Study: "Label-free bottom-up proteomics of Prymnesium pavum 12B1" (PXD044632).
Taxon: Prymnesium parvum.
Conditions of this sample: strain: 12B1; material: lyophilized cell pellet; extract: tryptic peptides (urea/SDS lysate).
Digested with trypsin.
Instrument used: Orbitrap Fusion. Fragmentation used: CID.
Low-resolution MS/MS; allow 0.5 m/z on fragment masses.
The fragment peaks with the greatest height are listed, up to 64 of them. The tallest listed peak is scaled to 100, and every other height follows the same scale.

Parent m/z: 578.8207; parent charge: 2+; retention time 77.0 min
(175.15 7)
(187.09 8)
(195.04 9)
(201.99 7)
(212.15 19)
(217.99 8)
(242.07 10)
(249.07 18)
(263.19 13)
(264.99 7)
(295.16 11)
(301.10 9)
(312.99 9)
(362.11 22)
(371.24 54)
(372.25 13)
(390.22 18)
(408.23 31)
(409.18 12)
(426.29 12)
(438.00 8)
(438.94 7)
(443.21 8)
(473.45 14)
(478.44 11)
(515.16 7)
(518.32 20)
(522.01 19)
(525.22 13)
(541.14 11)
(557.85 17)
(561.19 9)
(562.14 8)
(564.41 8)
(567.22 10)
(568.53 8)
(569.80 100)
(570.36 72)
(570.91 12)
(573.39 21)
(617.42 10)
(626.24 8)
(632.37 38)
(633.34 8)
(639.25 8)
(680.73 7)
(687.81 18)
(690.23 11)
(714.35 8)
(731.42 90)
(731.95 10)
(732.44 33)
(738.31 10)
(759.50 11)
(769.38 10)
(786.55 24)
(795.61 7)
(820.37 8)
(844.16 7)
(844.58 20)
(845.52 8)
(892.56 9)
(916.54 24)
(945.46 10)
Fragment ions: 175.15: y1, 195.04: b2-NH3, 212.15: b2, 295.16: b3-H2O, 371.24: y3, 372.25: y3 M+1, 408.23: b4-H2O, 426.29: b4, 473.45: y8 2+, 518.32: y4, 522.01: y9 2+, 525.22: b5, 569.80: p-H2O 2+, 632.37: y5, 633.34: y5 M+1, 731.42: y6, 769.38: b7-NH3, 786.55: b7, 844.58: y7, 845.52: y7 M+1, 945.46: y8
Peptide: NPTIVNFPVR
Certainty: strong, 90%
PTMs: none | Formula: C53H85N15O14 | Monoisotopic mass: 1155.6400 Da | Matched intensity: 49% | Backbone bonds with an ion: 8 of 9 | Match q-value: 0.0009 | Order not shown by the fragments: P8-V9